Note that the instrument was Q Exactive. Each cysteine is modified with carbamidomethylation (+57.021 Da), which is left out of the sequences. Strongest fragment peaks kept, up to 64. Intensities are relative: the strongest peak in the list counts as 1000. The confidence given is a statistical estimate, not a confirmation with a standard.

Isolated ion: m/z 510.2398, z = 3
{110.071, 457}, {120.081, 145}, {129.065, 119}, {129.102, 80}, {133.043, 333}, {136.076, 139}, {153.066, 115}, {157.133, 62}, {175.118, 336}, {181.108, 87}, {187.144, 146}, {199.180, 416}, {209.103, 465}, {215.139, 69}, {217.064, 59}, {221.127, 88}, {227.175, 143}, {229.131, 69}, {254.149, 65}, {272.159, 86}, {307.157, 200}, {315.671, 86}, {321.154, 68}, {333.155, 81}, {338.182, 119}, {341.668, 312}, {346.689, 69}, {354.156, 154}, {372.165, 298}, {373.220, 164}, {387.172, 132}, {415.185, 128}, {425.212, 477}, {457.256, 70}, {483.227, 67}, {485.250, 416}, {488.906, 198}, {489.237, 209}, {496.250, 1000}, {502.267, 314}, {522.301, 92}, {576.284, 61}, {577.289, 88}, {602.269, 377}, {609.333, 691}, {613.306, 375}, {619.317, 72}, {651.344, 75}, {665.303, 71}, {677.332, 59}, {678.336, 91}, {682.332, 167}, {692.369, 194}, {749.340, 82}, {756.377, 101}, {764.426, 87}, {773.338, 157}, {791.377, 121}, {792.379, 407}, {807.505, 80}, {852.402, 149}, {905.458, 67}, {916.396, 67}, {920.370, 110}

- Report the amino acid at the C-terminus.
  Arginine, symbol R.

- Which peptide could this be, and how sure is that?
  {"HAYLQCM(+15.99)LASYR": "99%"}

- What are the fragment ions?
  Imm-H at 110.071; Imm-C(cam) at 133.043; Imm-Y at 136.076; y(1)+ at 175.118; a(2)+ at 181.108; b(2)+ at 209.103; internal LAS-H2O at 254.149; internal LAS at 272.159; b(5)++ at 307.157; y(2)-NH3+ at 321.154; y(2)+ at 338.182; b(3)-H2O+ at 354.156; b(3)+ at 372.165; b(6)++ at 387.172; y(3)+ at 425.212; a(4)+ at 457.256; b(4)+ at 485.250; p-CH4SO+++ at 488.906; p-CH4SO+++ M+1 at 489.237; y(4)+ at 496.250; y(5)+ at 609.333; b(5)+ at 613.306; y(6)-CH4SO+ at 692.369; b(6)+ at 773.338; y(7)-CH4SO+ at 852.402; y(7)+ at 916.396; b(7)+ at 920.370

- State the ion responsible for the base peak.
  m/z 496.250 represents y(4)+, namely the last 4 residues (ASYR), charge 1+.

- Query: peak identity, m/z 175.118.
  m/z 175.118 represents y(1)+, namely the last residue (R), charge 1+.

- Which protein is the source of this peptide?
  Stalled ribosome sensor GCN1 (GCN1, Q92616), residues 444 to 455.